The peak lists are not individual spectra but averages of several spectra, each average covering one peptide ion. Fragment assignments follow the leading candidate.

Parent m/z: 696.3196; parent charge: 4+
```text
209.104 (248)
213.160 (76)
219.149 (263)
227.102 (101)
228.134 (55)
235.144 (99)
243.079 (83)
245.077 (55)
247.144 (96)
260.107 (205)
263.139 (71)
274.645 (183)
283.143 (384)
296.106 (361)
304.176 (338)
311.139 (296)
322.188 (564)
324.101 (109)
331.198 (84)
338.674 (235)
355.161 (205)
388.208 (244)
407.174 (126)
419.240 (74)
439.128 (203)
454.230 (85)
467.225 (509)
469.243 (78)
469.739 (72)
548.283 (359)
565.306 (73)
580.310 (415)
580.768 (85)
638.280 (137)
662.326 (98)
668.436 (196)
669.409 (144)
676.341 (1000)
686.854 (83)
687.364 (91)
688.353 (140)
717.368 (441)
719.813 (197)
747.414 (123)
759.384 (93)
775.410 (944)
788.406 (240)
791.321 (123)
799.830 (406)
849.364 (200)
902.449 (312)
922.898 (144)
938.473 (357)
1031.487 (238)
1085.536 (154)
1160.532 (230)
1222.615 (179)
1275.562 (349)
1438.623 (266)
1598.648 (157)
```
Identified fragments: 209.104 = b2, 219.149 = internal-FV-CO, 227.102 = internal-PE, 228.134 = internal-QV, 235.144 = internal-VY-CO, 245.077 = internal-DE, 247.144 = internal-FV, 260.107 = internal-VC[Carbamidomethyl], 263.139 = internal-VY, 274.645 = b5^2, 283.143 = internal-YF-CO, 296.106 = internal-C[Carbamidomethyl]Y-CO, 304.176 = b3-H2O, 311.139 = internal-YF, 322.188 = b3, 324.101 = internal-C[Carbamidomethyl]Y, 338.674 = b6^2, 355.161 = internal-PEQ, 388.208 = b7^2, 407.174 = internal-FVC[Carbamidomethyl], 419.240 = b4, 439.128 = internal-C[Carbamidomethyl]YD, 454.230 = internal-PEQV, 467.225 = y3, 469.739 = b8^2, 548.283 = b5, 580.310 = y4, 580.768 = y9^2, 638.280 = y10^2, 676.341 = b6, 717.368 = y5, 719.813 = y11^2, 747.414 = a7, 775.410 = b7, 788.406 = y6, 791.321 = y12-NH3^2, 799.830 = y12^2, 849.364 = y13^2, 902.449 = y7, 922.898 = y14^2, 938.473 = b8, 1031.487 = y8, 1085.536 = b9, 1160.532 = y9, 1275.562 = y10, 1438.623 = y11, 1598.648 = y12
Possible identities:
#1 HALPEQVYFVC[Carbamidomethyl]YDEENAHLYER	0.99
Modified residues: carbamidomethylation on C11 | Chemical formula: C125H176N32O39S | Monoisotopic mass: 2781.2493 Da | Share of listed intensity explained: 89% | Bond coverage: 18 of 21 | Order not fixed by the main ion series: H1-A2, Y20-R22

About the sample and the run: Species: Escherichia coli. Fragmentation used: HCD.